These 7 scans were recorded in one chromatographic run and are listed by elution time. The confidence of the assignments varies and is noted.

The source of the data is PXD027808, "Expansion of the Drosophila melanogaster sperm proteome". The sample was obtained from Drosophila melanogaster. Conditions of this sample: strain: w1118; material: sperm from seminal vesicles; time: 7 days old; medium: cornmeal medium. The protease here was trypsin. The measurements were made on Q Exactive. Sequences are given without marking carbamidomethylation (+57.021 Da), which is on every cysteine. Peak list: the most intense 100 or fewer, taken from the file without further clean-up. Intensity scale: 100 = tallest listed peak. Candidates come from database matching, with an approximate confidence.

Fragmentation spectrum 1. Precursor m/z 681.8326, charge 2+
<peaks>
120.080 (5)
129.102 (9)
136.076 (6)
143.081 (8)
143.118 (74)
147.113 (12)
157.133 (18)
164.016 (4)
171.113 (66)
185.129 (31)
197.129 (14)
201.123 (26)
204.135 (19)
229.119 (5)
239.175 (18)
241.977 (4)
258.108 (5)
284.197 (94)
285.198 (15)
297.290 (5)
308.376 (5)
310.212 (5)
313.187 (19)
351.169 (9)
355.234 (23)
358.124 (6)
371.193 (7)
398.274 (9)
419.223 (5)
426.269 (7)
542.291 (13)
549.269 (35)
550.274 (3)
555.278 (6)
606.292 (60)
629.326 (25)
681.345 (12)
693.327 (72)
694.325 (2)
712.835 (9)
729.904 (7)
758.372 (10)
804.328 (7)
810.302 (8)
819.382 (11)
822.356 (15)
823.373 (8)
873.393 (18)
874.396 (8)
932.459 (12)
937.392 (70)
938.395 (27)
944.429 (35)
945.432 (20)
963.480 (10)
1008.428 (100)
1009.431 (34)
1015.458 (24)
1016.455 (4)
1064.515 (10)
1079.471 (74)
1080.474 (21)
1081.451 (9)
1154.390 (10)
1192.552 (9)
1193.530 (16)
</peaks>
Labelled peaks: 147.11 is y1 | 204.14 is y2 | 351.17 is y3 | 549.27 is y5 | 606.29 is y6 | 693.33 is y7 | 937.39 is y9 | 1008.43 is y10 | 1079.47 is y11 | 1192.55 is y12 | 171.11 is b2 | 284.20 is b3 | 355.23 is b4 | 426.27 is b5 | 129.10 is y1-H2O | 542.29 is y6-CH4SO | 629.33 is y7-CH4SO | 758.37 is y8-CH4SO | 873.39 is y9-CH4SO | 944.43 is y10-CH4SO | 143.12 is a2 | 398.27 is a5 | 143.08 is int(AA) | 157.13 is int(LA-CO) | 185.13 is int(LA) | 258.11 is int(AAD) | 371.19 is int(LAAD) | 285.20 is b3 iso1 | 550.27 is y5 iso1 | 694.33 is y7 iso1 | 874.40 is y9-CH4SO iso1 | 938.40 is y9 iso1 | 945.43 is y10-CH4SO iso1 | 1009.43 is y10 iso1 | 1080.47 is y11 iso1
Ranking:
#1 GILAADESGPTM(ox)GK (high, 99%)
Precursor mass error: +0.7 ppm

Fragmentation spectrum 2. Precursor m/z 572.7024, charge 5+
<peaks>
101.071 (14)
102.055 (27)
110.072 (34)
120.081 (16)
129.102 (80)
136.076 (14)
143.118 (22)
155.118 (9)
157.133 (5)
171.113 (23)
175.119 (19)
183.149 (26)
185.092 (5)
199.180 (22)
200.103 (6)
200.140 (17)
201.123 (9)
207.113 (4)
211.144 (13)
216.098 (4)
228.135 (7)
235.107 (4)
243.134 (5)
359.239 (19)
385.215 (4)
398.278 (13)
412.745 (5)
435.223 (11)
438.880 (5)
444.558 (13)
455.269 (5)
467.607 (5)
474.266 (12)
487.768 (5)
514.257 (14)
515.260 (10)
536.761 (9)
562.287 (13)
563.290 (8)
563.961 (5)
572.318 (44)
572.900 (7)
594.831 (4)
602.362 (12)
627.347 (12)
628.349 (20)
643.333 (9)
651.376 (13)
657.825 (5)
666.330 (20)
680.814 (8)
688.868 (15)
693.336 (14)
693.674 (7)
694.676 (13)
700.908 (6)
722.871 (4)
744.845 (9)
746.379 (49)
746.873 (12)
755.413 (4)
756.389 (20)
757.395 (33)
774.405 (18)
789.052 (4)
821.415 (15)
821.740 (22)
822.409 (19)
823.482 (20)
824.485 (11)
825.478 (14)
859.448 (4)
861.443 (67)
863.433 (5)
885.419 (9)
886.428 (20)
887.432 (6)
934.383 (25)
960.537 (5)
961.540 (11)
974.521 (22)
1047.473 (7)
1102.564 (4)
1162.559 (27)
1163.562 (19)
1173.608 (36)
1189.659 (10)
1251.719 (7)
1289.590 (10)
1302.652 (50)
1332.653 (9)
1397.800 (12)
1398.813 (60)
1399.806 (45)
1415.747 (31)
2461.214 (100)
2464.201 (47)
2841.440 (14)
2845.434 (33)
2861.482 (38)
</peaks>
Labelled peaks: 175.12 is y1 | 359.24 is y3 | 474.27 is y4 | 602.36 is y5 | 774.41 is y7 | 861.44 is y8 | 974.52 is y9 | 487.77 is y9++ | 1102.56 is y10 | 1173.61 is y11 | 1302.65 is y12 | 1415.75 is y13 | 693.34 is y18+++ | 789.05 is y21+++ | 821.42 is y22+++ | 398.28 is b4 | 666.33 is b12++ | 444.56 is b12+++ | 722.87 is b13++ | 756.39 is y7-H2O | 757.40 is y7-NH3 | 643.33 is y12-NH3++ | 211.14 is b2-NH3 | 657.83 is b12-NH3++ | 101.07 is imm. Q | 102.06 is imm. E | 110.07 is imm. H | 693.67 is y18+++ iso1
Ranking:
#1 KVAVPSTVHCDHLIEAQISGDKDLAR (high, 99%)
Precursor mass error: +1.7 ppm
Probable co-eluting peptide: RVEELEEPLVQHPTLHISR (4+), giving 627.35 is b5 | 823.48 is y7 | 960.54 is y8 | 1397.80 is y12

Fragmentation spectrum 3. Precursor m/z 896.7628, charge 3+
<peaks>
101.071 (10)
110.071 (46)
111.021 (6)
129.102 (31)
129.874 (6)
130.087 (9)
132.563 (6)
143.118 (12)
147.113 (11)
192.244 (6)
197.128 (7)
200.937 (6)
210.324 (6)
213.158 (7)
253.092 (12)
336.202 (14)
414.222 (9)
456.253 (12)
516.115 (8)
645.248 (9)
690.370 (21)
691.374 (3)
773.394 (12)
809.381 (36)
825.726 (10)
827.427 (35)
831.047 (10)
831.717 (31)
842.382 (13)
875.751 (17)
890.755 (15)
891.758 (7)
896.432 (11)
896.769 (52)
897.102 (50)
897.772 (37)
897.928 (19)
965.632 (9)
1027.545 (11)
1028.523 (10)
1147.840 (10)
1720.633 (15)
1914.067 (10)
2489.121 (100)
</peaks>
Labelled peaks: 147.11 is y1 | 690.37 is y7 | 827.43 is y8 | 414.22 is y8++ | 1027.55 is y10 | 336.20 is b3 | 129.10 is y1-H2O | 130.09 is y1-NH3 | 890.76 is precursor-H2O+++ | 101.07 is imm. Q | 110.07 is imm. H | 691.37 is y7 iso1
Ranking:
#1 VVHDNFEICEGLM(ox)TTVHAATATQK (low, 60%)
#2 another sequence or form (low, 40%)

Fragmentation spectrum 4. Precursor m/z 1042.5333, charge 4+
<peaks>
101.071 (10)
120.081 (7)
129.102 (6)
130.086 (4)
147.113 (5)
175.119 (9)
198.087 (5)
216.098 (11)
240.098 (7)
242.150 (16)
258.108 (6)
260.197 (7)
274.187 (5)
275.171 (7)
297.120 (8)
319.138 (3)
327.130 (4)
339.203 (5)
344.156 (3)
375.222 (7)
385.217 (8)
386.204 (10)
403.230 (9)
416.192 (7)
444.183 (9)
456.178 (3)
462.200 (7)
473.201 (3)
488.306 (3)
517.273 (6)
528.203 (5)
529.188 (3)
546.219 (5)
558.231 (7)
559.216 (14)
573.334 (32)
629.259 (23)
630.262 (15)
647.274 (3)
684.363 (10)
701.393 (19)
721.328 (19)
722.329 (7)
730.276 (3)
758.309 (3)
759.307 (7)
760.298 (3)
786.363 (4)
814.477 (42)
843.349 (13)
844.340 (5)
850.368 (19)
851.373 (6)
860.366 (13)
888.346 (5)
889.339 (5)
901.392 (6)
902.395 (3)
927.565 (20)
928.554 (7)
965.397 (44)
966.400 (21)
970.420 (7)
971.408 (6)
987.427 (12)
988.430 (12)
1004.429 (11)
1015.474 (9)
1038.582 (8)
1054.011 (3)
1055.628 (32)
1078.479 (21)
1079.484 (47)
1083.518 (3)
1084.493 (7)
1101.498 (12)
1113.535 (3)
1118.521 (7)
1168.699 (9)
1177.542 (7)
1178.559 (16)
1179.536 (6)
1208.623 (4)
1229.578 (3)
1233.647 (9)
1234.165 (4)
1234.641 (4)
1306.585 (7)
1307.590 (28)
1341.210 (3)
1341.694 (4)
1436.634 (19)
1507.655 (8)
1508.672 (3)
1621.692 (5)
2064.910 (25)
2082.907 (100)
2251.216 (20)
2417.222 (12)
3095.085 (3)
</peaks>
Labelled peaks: 147.11 is y1 | 275.17 is y2 | 403.23 is y3 | 573.33 is y5 | 701.39 is y6 | 814.48 is y7 | 927.57 is y8 | 1055.63 is y9 | 1168.70 is y10 | 2251.22 is y20 | 1233.65 is y22++ | 1341.21 is y24++ | 216.10 is b2 | 546.22 is b5 | 860.37 is b8 | 1101.50 is b10 | 1229.58 is b11 | 129.10 is y1-H2O | 130.09 is y1-NH3 | 385.22 is y3-H2O | 386.20 is y3-NH3 | 684.36 is y6-NH3 | 1038.58 is y9-NH3 | 198.09 is b2-H2O | 528.20 is b5-H2O | 529.19 is b5-NH3 | 730.28 is b7-NH3 | 843.35 is b8-NH3 | 970.42 is b9-H2O | 971.41 is b9-NH3 | 1083.52 is b10-H2O | 1084.49 is b10-NH3 | 101.07 is a1 | 339.20 is int(PIQ) | 344.16 is int(QSQ) | 473.20 is int(QEQS)
Ranking:
#1 QSDSQSNLQLQEQSQSQSEQGKPIQSQIQILQGLQQK (high, 99%)
Precursor mass error: +4.8 ppm
Probable co-eluting peptide: EGAGFNAEEVIDEGM(ox)ENVR (2+), giving 175.12 is y1 | 258.11 is b3 | 274.19 is y2 | 462.20 is b5 | 517.27 is y4 | 647.27 is b7 | 721.33 is y6 | 850.37 is y7 | 965.40 is y8 | 1004.43 is b10 | 1078.48 is y9 | 1306.59 is y11

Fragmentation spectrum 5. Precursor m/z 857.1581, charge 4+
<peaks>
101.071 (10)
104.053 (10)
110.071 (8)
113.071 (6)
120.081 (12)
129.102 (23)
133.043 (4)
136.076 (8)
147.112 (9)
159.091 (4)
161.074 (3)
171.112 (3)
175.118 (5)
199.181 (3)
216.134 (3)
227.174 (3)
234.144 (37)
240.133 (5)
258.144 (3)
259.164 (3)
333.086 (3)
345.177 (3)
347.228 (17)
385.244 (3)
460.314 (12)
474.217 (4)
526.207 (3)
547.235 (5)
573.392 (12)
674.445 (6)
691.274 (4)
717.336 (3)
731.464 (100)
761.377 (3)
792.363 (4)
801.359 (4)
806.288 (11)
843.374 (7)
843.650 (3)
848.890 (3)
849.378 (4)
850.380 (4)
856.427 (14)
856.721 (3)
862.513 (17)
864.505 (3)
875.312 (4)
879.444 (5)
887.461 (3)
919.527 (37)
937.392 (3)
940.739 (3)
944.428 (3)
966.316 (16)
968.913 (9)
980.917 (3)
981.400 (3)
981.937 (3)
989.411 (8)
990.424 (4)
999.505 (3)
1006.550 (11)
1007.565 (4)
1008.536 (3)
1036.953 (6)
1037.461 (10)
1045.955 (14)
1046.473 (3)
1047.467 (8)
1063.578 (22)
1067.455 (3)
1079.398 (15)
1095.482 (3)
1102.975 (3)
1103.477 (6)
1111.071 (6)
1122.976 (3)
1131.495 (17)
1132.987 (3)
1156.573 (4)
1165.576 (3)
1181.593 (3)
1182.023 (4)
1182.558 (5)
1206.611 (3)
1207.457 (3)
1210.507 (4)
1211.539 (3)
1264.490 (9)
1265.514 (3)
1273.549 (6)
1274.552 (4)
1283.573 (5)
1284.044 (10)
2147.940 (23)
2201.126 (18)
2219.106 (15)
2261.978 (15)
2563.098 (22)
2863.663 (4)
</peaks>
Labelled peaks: 147.11 is y1 | 234.14 is y2 | 347.23 is y3 | 460.31 is y4 | 573.39 is y5 | 674.45 is y6 | 731.46 is y7 | 862.51 is y8 | 919.53 is y9 | 1006.55 is y10 | 1063.58 is y11 | 887.46 is y19++ | 2219.11 is y23 | 258.14 is b2 | 345.18 is b3 | 474.22 is b4 | 691.27 is b6 | 806.29 is b7 | 966.32 is b8 | 1079.40 is b9 | 1207.46 is b10 | 1264.49 is b11 | 989.41 is b17++ | 1045.96 is b18++ | 2147.94 is b19 | 1102.98 is b20++ | 2261.98 is b21 | 1131.50 is b21++ | 1182.02 is b22++ | 1210.51 is b23++ | 129.10 is y1-H2O | 216.13 is y2-H2O | 999.51 is y21-NH3++ | 2201.13 is y23-H2O | 1165.58 is y24-NH3++ | 240.13 is b2-H2O | 937.39 is b16-NH3++ | 980.92 is b17-NH3++ | 1036.95 is b18-H2O++ | 1037.46 is b18-NH3++ | 1122.98 is b21-NH3++ | 1273.55 is b25-H2O++ | 171.11 is int(LG) | 199.18 is int(LL-CO) | 227.17 is int(LL) | 333.09 is int(GCD) | 385.24 is int(GTLL) | 101.07 is imm. Q | 104.05 is imm. M | 110.07 is imm. H | 120.08 is imm. F | 133.04 is imm. C(cam) | 1103.48 is b20++ iso1
Ranking:
#1 KESEGCDCLQGFQLTHSLGGGTGSGMGTLLISK (high, 99%)
Precursor mass error: -0.8 ppm

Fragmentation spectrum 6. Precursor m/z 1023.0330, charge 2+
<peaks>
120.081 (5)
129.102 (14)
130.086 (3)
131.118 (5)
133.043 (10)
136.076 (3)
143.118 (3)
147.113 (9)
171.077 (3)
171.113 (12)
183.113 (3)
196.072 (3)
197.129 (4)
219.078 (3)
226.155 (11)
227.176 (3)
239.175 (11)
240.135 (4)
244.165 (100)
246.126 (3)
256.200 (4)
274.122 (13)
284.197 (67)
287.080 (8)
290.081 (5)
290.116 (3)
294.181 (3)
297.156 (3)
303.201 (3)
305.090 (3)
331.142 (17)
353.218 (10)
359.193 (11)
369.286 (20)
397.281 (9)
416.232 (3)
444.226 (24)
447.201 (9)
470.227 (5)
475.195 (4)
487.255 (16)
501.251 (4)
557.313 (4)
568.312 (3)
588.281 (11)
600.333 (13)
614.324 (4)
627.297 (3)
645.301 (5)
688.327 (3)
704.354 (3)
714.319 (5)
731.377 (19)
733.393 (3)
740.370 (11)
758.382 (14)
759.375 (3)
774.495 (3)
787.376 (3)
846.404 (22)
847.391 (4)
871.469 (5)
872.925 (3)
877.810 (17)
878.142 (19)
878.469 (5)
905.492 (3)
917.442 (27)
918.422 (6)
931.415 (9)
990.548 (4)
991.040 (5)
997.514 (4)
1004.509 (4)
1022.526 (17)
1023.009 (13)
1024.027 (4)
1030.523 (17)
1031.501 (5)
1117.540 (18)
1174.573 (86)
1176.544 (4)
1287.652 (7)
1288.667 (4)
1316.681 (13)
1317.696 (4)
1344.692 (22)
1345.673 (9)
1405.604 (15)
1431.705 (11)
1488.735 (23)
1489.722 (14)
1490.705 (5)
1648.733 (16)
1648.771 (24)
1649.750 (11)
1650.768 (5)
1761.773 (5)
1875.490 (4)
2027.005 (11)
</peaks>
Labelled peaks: 147.11 is y1 | 244.17 is y2 | 359.19 is y3 | 487.26 is y4 | 600.33 is y5 | 731.38 is y6 | 846.40 is y7 | 917.44 is y8 | 1030.52 is y9 | 1117.54 is y10 | 1174.57 is y11 | 1287.65 is y12 | 1344.69 is y13 | 1431.71 is y14 | 1488.74 is y15 | 1648.77 is y16 | 171.11 is b2 | 284.20 is b3 | 397.28 is b4 | 557.31 is b5 | 614.32 is b6 | 758.38 is b8 | 871.47 is b9 | 129.10 is y1-H2O | 130.09 is y1-NH3 | 226.16 is y2-H2O | 470.23 is y4-NH3 | 872.93 is y17-NH3++ | 740.37 is b8-H2O | 997.51 is b11-H2O | 143.12 is a2 | 256.20 is a3 | 369.29 is a4 | 227.18 is int(II) | 246.13 is int(IC-CO) | 274.12 is int(IC) | 287.08 is int(CGS-H2O) | 305.09 is int(CGS) | 331.14 is int(ICG) | 444.23 is int(GIIC) | 133.04 is imm. C(cam)
Ranking:
#1 IGIICGSGLGSLADMIQDPK (fairly high, 90%)
Precursor mass error: +8.9 ppm

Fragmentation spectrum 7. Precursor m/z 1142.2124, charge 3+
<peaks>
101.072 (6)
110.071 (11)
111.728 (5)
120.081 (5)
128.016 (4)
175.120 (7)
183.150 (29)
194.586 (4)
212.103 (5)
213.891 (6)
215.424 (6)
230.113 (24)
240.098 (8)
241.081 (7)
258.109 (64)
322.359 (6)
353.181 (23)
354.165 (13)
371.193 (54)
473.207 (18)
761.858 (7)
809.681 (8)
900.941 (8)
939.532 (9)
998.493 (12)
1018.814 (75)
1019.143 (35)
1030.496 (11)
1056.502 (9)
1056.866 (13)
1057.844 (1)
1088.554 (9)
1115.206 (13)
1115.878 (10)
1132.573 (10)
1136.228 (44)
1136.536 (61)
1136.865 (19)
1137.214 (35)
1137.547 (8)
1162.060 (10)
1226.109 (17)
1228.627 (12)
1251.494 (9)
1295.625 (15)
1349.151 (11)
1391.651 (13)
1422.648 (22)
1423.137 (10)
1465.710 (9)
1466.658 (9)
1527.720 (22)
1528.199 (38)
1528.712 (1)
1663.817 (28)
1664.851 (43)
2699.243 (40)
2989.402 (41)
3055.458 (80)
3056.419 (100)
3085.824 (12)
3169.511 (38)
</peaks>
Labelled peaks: 175.12 is y1 | 1132.57 is y11 | 1295.63 is y12 | 1663.82 is y16 | 900.94 is y17++ | 1226.11 is y22++ | 1349.15 is y24++ | 1422.65 is y25++ | 1527.72 is y27++ | 1018.81 is y27+++ | 258.11 is b2 | 371.19 is b3 | 240.10 is b2-H2O | 241.08 is b2-NH3 | 353.18 is b3-H2O | 354.17 is b3-NH3 | 1056.50 is b18-H2O++ | 101.07 is a1 | 230.11 is a2 | 1136.23 is precursor-H2O+++ | 1136.54 is precursor-NH3+++ | 473.21 is int(PLM(ox)D) | 110.07 is imm. H | 120.08 is imm. F | 1019.14 is y27+++ iso1 | 1136.87 is precursor-NH3+++ iso1
Ranking:
#1 QELPLM(ox)DMEFVQFHPTGIYGAGCLITEGVR (medium, 65%)
#2 QELPLMDM(ox)EFVQFHPTGIYGAGCLITEGVR (very low, 25%)
The site of the modification is ambiguous.